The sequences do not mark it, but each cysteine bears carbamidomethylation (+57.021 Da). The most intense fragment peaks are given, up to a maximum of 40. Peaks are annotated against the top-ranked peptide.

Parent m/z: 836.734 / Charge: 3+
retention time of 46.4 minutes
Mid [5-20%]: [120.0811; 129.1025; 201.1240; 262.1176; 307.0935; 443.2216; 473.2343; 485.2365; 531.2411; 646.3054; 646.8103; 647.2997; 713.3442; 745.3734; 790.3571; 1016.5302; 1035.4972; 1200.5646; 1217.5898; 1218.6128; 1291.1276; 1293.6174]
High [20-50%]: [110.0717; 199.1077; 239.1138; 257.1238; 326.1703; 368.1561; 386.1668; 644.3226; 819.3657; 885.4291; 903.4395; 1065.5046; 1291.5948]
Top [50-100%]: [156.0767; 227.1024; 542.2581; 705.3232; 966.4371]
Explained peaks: 156.0767 y(1) | 257.1238 y(2) | 386.1668 y(3) | 485.2365 y(4) | 542.2581 y(5) | 705.3232 y(6) | 819.3657 y(7) | 966.4371 y(8) | 1065.5046 y(9) | 1291.5948 y(11) | 646.3054 y(11)^2 | 531.2411 b(5) | 644.3226 b(6) | 745.3734 b(7) | 903.4395 b(9) | 1016.5302 b(10) | 1217.5898 b(12) | 239.1138 y(2)-18 | 368.1561 y(3)-18 | 885.4291 b(9)-18 | 443.2216 b(9)-18^2 | 1200.5646 b(12)-17 | 713.3442 b(14)-18^2 | 199.1077 int(PE-28) | 201.1240 int(LS) | 227.1024 int(PE) | 262.1176 int(FN) | 326.1703 int(PEV) | 110.0717 imm H | 120.0811 imm F | 646.8103 y(11)^2+i
Candidate peptides: {"ATDKDITGTLSNPEVFNYGVETH": "99%"}
Formula: C109H166N28O40 | Calculated mass: 2507.1816 Da | Cleavages seen: 15 of 22 | Order not fixed by the main ion series: A1-D5, G8-T9, S11-N12, P13-E14

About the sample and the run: This one is from Homo sapiens. Dissociation method: HCD.